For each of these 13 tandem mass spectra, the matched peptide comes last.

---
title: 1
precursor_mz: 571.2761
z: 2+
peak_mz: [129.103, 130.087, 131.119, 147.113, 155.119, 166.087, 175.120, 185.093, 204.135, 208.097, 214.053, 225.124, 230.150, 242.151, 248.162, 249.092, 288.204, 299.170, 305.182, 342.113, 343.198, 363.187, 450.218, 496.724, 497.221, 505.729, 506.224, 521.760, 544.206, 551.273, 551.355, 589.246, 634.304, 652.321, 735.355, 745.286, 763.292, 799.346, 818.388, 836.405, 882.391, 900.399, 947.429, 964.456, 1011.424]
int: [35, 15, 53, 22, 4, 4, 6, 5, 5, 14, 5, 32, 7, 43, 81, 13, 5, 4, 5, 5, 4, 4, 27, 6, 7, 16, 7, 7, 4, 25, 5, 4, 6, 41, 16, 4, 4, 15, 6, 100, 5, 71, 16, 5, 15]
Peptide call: IQTM(+15.99)TTSDTK
ID confidence: secure
Theoretical neutral mass: 1140.5333 Da
Intensity explained: 77%
Bonds covered: 8 of 9
Residues the ladder does not order: I1-Q2
Ion assignments: 129.103 y1-18 | 130.087 y1-17 | 147.113 y1 | 225.124 b2-17 | 230.150 y2-18 | 242.151 b2 | 248.162 y2 | 249.092 int(TM(+15.99)) | 343.198 b3 | 363.187 y3 | 450.218 y4 | 505.729 y9-18^2+ | 506.224 y9-17^2+ | 551.273 y5 | 634.304 y6-18 | 652.321 y6 | 735.355 y7-64 | 799.346 y7 | 836.405 y8-64 | 882.391 y8-18 | 900.399 y8 | 964.456 y9-64 | 1011.424 y9-17

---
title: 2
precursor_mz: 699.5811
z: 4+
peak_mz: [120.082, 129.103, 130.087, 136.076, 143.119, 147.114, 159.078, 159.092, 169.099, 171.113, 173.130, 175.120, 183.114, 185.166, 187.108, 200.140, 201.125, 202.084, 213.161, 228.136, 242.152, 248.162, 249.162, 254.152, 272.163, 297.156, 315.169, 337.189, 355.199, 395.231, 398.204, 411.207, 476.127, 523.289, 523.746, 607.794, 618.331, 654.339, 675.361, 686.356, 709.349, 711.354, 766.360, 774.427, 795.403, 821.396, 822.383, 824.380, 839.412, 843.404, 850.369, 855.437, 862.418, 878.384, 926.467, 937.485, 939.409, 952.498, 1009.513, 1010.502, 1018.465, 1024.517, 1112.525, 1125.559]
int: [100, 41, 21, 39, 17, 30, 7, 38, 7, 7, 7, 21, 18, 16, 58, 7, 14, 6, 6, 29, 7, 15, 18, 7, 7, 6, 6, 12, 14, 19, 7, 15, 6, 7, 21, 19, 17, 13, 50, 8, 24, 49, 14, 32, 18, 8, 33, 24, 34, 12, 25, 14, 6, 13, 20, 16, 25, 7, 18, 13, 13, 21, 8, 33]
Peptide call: INSVEEGINHC(+57.02)NASNFGLQGC(+57.02)VFTK
ID confidence: probable
Theoretical neutral mass: 2794.2803 Da
Intensity explained: 36%
Bonds covered: 10 of 24
Residues the ladder does not order: I1-N2, V4-F16, C21-V22
Ion assignments: 120.082 immonium F | 129.103 y1-18 | 130.087 y1-17 | 147.114 y1 | 200.140 a2 | 228.136 b2 | 248.162 y2 | 297.156 b3-18 | 315.169 b3 | 395.231 y3 | 411.207 y7-18^2+ | 654.339 y5 | 711.354 y6 | 821.396 y7-18 | 822.383 y7-17 | 839.412 y7 | 952.498 y8 | 1009.513 y9

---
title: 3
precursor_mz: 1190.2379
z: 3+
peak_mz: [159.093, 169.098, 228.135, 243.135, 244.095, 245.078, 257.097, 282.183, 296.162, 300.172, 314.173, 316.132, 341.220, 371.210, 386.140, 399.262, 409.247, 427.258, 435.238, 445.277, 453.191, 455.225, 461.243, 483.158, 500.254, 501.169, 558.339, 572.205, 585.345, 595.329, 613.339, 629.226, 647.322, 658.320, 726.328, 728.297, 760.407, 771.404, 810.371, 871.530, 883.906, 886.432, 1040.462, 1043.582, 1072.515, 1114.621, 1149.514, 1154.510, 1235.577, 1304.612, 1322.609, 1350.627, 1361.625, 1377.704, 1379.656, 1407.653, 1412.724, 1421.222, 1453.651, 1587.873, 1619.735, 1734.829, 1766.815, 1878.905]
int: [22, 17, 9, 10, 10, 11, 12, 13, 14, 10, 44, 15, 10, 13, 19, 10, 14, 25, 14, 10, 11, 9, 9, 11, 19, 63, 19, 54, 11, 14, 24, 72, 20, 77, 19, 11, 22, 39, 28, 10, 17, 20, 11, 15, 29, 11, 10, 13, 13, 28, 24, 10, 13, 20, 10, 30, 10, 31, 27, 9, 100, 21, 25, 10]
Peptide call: IPYIAPSFGGC(+57.02)ESIVDQPAIMSYWDLPQEER
ID confidence: probable
Theoretical neutral mass: 3567.6690 Da
Intensity explained: 24%
Bonds covered: 8 of 30
Organism: Arabidopsis thaliana
Residues the ladder does not order: I1-Q17, P18-I20, P27-R31
Ion assignments: 159.093 immonium W | 282.183 int(IAP) | 500.254 int(PAIMS) | 658.320 y5 | 771.404 y6 | 886.432 y7 | 1072.515 y8 | 1235.577 y9 | 1322.609 y10 | 1361.625 b13-18 | 1453.651 y11 | 1734.829 y14

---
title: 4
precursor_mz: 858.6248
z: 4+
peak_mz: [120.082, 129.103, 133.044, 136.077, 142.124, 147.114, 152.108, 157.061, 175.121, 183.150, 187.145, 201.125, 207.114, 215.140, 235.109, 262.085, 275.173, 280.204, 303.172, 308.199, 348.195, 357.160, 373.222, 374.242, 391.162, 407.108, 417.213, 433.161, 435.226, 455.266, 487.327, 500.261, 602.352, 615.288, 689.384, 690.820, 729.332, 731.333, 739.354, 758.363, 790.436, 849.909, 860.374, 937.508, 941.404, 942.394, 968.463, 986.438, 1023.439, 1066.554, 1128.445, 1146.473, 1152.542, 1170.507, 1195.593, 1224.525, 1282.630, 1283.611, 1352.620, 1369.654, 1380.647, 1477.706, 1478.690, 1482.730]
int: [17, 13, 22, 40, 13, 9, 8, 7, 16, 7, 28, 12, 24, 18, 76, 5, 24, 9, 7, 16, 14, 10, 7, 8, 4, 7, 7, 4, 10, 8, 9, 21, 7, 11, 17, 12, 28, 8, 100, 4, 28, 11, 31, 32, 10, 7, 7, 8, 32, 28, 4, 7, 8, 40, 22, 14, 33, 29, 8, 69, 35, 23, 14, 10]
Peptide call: LTC(+57.02)SDSNQFHAVC(+57.02)MDTSPPIFYMNDTSHR
ID confidence: probable
Theoretical neutral mass: 3430.4475 Da
Intensity explained: 44%
Bonds covered: 10 of 28
Residues the ladder does not order: L1-T2, C3-S17, P19-I20, T26-H28
Ion assignments: 120.082 immonium F | 133.044 immonium C(cam) | 136.077 immonium Y | 175.121 y1 | 187.145 a2 | 215.140 b2 | 308.199 int(PPI) | 357.160 b3-18 | 407.108 int(C(+57.02)MD) | 455.266 int(PPIF) | 500.261 y4 | 615.288 y5 | 690.820 y11^2+ | 729.332 y6 | 739.354 y12^2+ | 860.374 y7 | 1023.439 y8 | 1170.507 y9 | 1380.647 y11 | 1477.706 y12

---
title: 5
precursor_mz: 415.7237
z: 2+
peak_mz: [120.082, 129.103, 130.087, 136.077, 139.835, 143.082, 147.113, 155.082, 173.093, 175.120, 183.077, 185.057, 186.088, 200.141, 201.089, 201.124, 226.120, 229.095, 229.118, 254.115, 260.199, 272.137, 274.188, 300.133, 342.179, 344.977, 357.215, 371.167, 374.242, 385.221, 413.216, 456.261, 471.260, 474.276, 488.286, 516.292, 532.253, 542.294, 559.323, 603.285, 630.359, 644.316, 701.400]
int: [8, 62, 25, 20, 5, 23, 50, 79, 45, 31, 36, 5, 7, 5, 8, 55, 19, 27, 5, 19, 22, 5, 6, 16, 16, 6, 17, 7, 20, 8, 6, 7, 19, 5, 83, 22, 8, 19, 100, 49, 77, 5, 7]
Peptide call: EAAANNLK
ID confidence: secure
Theoretical neutral mass: 829.4294 Da
Intensity explained: 67%
Bonds covered: 7 of 7
Residues the ladder does not order: none
Ion assignments: 129.103 y1-18 | 130.087 y1-17 | 143.082 int(AA) | 147.113 y1 | 173.093 a2 | 183.077 b2-18 | 186.088 int(AN) | 201.089 b2 | 229.095 int(NN) | 254.115 b3-18 | 260.199 y2 | 300.133 int(ANN) | 342.179 int(NNL) | 357.215 y3-17 | 371.167 int(AANN) | 374.242 y3 | 413.216 int(ANNL) | 471.260 y4-17 | 488.286 y4 | 542.294 y5-17 | 559.323 y5 | 630.359 y6 | 701.400 y7

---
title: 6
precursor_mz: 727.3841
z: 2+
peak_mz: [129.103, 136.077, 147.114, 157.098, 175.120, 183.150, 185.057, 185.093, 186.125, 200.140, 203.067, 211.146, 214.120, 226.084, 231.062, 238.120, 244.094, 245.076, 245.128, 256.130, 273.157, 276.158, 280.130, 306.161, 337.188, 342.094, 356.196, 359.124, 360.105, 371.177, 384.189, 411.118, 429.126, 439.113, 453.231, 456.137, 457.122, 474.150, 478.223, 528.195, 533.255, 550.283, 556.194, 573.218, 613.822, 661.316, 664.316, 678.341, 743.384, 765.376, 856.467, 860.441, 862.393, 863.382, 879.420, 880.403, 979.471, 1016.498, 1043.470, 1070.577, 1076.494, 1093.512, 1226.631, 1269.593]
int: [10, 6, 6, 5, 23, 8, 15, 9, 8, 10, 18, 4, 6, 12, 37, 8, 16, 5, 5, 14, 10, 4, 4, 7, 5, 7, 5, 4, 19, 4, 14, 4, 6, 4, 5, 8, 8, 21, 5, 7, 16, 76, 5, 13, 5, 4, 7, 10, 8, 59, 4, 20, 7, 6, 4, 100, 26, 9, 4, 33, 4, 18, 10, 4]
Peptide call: NIPIC(+57.02)IATGTHTR
ID confidence: probable
Theoretical neutral mass: 1452.7507 Da
Intensity explained: 8%
Bonds covered: 5 of 12
Residues the ladder does not order: N1-I2, P3-I4, A7-T12
Ion assignments: 175.120 y1 | 200.140 a2 | 613.822 y11^2+ | 743.384 y7 | 856.467 y8 | 1016.498 y9 | 1226.631 y11

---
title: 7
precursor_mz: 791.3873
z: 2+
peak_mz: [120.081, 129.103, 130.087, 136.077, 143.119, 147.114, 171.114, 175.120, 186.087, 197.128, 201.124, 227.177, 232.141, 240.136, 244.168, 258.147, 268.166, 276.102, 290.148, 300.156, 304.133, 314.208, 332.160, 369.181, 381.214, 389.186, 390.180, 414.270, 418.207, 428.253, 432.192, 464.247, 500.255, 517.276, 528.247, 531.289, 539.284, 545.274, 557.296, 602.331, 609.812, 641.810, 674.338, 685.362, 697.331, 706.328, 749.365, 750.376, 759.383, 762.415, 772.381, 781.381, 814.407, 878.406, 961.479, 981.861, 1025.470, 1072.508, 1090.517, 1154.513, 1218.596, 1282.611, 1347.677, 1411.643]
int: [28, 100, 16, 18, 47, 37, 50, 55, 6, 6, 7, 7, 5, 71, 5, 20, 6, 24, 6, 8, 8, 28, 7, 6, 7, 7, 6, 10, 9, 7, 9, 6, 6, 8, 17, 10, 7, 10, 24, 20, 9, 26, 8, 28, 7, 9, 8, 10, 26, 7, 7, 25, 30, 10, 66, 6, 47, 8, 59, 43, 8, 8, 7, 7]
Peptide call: AVEKEFEM(+15.99)ALQDR
ID confidence: secure
Theoretical neutral mass: 1580.7505 Da
Intensity explained: 54%
Bonds covered: 11 of 12
Residues the ladder does not order: A1-V2
Ion assignments: 120.081 immonium F | 143.119 a2 | 171.114 b2 | 175.120 y1 | 290.148 y2 | 300.156 b3 | 418.207 y3 | 428.253 b4 | 531.289 y4 | 539.284 b5-18 | 557.296 b5 | 602.331 y5 | 609.812 y10-64^2+ | 641.810 y10^2+ | 685.362 y6-64 | 697.331 y11-18^2+ | 706.328 y11^2+ | 749.365 y6 | 759.383 precursor-64^2+ | 814.407 y7-64 | 878.406 y7 | 961.479 y8-64 | 1025.470 y8 | 1090.517 y9-64 | 1154.513 y9 | 1282.611 y10 | 1411.643 y11

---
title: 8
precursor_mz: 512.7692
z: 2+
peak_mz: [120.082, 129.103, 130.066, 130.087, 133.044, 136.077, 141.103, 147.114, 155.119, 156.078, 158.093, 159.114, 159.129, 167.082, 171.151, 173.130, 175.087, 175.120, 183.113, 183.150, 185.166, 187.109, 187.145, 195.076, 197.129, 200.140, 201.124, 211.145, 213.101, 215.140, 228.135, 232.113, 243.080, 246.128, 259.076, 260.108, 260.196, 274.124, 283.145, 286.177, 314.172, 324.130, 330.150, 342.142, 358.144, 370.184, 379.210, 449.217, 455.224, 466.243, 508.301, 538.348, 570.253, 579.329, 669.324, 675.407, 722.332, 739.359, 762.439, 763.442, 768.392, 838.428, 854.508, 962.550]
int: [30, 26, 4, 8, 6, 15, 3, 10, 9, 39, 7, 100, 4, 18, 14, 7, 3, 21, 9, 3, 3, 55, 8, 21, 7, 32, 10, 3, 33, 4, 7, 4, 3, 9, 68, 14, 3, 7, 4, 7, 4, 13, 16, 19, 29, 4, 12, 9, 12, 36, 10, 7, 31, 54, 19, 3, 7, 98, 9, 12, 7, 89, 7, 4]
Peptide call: SVVC(+57.02)LSGFR
ID confidence: secure
Theoretical neutral mass: 1023.5172 Da
Intensity explained: 52%
Bonds covered: 6 of 8
Residues the ladder does not order: S1-V2, G7-F8
Ion assignments: 120.082 immonium F | 133.044 immonium C(cam) | 158.093 y1-17 | 159.114 a2 | 173.130 int(LS-28) | 175.120 y1 | 183.113 int(LS-18) | 187.109 b2 | 201.124 int(LS) | 232.113 int(VC(+57.02)-28) | 246.128 int(C(+57.02)L-28) | 260.108 int(VC(+57.02)) | 274.124 int(C(+57.02)L) | 286.177 b3 | 370.184 y6^2+ | 379.210 y3 | 449.217 y4-17 | 466.243 y4 | 579.329 y5 | 722.332 y6-17 | 739.359 y6 | 838.428 y7

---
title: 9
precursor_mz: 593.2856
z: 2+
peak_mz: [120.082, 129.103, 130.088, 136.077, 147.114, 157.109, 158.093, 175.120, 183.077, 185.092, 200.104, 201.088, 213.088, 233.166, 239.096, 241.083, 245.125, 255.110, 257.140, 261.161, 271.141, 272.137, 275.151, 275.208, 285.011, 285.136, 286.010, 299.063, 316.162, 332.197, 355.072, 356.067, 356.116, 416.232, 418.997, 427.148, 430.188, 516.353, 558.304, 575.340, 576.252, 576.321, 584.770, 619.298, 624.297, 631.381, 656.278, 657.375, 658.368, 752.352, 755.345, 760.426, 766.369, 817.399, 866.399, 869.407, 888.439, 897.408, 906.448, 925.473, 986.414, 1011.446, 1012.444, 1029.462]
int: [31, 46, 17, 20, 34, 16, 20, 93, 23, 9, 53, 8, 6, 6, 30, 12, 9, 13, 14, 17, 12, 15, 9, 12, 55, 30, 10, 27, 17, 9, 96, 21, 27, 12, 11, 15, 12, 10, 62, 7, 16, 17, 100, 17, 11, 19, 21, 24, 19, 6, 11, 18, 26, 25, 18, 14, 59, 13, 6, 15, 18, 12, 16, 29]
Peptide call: RYNQGFMNR
ID confidence: secure
Theoretical neutral mass: 1184.5509 Da
Intensity explained: 30%
Bonds covered: 8 of 8
Residues the ladder does not order: none
Ion assignments: 120.082 immonium F | 136.077 immonium Y | 157.109 y1-18 | 158.093 y1-17 | 175.120 y1 | 272.137 y2-17 | 584.770 precursor-17^2+ | 619.298 b5 | 624.297 y5 | 752.352 y6 | 766.369 b6 | 866.399 y7 | 897.408 b7 | 1011.446 b8 | 1012.444 y8-17 | 1029.462 y8

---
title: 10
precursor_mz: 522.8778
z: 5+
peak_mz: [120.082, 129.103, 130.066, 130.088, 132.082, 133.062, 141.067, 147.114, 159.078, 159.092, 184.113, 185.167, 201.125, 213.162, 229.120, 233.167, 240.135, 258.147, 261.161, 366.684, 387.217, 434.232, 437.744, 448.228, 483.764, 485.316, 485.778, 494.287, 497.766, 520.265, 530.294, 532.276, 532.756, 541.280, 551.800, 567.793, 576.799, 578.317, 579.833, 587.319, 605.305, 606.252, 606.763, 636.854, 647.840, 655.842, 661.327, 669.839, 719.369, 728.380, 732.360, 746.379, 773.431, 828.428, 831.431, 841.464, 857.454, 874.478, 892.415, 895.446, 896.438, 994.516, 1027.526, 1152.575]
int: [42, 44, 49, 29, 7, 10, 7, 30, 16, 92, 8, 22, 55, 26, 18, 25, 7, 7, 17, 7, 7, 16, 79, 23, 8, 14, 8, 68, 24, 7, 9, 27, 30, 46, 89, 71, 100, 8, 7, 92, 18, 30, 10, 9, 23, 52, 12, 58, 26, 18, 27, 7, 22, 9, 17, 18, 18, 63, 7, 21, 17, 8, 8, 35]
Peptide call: LFDERPHVSAWVADITSRPSAQK
ID confidence: secure
Theoretical neutral mass: 2609.3350 Da
Intensity explained: 74%
Bonds covered: 14 of 22
Organism: Arabidopsis thaliana
Residues the ladder does not order: L1-F2, D3-R5, P6-H7, S17-R18, P19-Q22
Ion assignments: 120.082 immonium F | 129.103 y1-18 | 130.088 y1-17 | 141.067 int(SA-18) | 147.114 y1 | 159.078 int(SA) | 159.092 immonium W | 201.125 int(DI-28) | 229.120 int(DI) | 233.167 a2 | 258.147 y2-17 | 261.161 b2 | 387.217 y7^2+ | 437.744 y8^2+ | 448.228 b7^2+ | 485.778 y9-17^2+ | 494.287 y9^2+ | 497.766 b8^2+ | 520.265 int(ERPH) | 530.294 y5 | 532.276 b9-18^2+ | 541.280 b9^2+ | 551.800 y10^2+ | 567.793 b10-18^2+ | 576.799 b10^2+ | 578.317 y11-18^2+ | 587.319 y11^2+ | 636.854 y12^2+ | 661.327 b5 | 669.839 b11^2+ | 719.369 b12^2+ | 746.379 b13-17^2+ | 773.431 y7 | 857.454 y8-17 | 874.478 y8 | 895.446 b7 | 994.516 b8 | 1152.575 b10

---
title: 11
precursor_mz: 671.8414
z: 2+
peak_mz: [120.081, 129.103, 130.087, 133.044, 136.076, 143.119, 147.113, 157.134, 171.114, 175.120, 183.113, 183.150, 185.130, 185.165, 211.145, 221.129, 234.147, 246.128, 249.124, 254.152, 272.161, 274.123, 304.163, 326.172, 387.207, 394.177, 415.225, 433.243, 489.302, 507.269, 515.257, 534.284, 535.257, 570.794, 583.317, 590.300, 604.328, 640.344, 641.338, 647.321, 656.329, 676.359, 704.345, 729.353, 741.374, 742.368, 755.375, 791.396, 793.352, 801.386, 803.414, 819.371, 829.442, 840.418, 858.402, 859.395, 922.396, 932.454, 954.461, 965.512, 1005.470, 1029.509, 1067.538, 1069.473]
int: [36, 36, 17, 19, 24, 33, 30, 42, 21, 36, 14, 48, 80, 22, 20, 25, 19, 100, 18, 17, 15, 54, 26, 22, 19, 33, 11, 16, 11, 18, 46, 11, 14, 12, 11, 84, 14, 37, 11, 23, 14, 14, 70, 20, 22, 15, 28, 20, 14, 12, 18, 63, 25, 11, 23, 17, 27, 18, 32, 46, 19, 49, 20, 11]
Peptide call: IAEPLDGPVM(+15.99)ER
ID confidence: secure
Theoretical neutral mass: 1341.6599 Da
Intensity explained: 34%
Bonds covered: 8 of 11
Residues the ladder does not order: I1-A2, P8-M10
Ion assignments: 157.134 a2 | 175.120 y1 | 185.130 b2 | 254.152 int(GPV) | 304.163 y2 | 326.172 int(PLD) | 515.257 y9^2+ | 640.344 y6-64 | 647.321 y5 | 704.345 y6 | 755.375 y7-64 | 819.371 y7 | 932.454 y8 | 965.512 y9-64 | 1029.509 y9

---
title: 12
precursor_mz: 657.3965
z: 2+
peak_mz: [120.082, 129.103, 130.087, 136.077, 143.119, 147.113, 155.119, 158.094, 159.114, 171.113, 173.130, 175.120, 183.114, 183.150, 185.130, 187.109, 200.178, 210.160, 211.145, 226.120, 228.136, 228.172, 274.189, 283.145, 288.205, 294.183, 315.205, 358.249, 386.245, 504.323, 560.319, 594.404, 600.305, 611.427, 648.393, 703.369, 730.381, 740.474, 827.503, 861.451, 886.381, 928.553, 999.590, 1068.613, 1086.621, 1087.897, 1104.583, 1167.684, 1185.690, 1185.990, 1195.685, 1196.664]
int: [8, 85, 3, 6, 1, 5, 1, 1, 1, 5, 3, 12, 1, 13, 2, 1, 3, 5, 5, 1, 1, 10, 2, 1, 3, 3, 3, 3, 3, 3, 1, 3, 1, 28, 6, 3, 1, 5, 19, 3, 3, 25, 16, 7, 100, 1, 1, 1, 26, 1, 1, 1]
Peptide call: KVSATSEPLLLR
ID confidence: secure
Theoretical neutral mass: 1312.7715 Da
Intensity explained: 64%
Bonds covered: 9 of 11
Residues the ladder does not order: P8-L10
Ion assignments: 158.094 y1-17 | 159.114 int(VS-28) | 175.120 y1 | 187.109 int(VS) | 200.178 a2 | 210.160 b2-18 | 211.145 b2-17 | 228.172 b2 | 288.205 y2 | 315.205 b3 | 358.249 a4 | 386.245 b4 | 594.404 y5-17 | 611.427 y5 | 648.393 precursor-18^2+ | 703.369 b7 | 740.474 y6 | 827.503 y7 | 928.553 y8 | 999.590 y9 | 1068.613 y10-18 | 1086.621 y10 | 1167.684 y11-18 | 1185.690 y11

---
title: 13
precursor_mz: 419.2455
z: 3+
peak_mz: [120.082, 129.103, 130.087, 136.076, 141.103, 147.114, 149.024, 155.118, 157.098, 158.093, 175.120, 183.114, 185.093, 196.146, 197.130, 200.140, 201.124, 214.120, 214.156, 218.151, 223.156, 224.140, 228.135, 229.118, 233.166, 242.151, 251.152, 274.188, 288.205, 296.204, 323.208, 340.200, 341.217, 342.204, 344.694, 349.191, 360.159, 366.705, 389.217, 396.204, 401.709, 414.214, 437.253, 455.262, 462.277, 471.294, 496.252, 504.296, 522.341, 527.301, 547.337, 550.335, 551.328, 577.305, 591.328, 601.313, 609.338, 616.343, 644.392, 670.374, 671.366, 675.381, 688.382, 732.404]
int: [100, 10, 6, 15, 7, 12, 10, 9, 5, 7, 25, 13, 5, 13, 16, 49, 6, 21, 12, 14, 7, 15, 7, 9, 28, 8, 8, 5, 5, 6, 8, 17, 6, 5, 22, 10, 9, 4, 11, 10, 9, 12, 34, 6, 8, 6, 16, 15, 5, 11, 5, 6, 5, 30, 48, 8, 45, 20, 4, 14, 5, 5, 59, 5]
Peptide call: HIYIIGGLVDR
ID confidence: secure
Theoretical neutral mass: 1254.7085 Da
Intensity explained: 16%
Bonds covered: 6 of 10
Residues the ladder does not order: H1-I2, G6-L8, V9-D10
Ion assignments: 136.076 immonium Y | 158.093 y1-17 | 175.120 y1 | 223.156 a2 | 251.152 b2 | 340.200 b6-18^2+ | 389.217 y3 | 396.204 b3-18 | 414.214 b3 | 527.301 b4 | 551.328 y10-17^2+ | 616.343 y6

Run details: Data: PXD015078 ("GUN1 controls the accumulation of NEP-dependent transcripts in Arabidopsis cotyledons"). Sample: Arabidopsis thaliana. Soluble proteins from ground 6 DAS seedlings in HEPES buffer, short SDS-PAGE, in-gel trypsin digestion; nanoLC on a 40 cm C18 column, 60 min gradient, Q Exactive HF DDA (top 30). The digest was prepared with trypsin.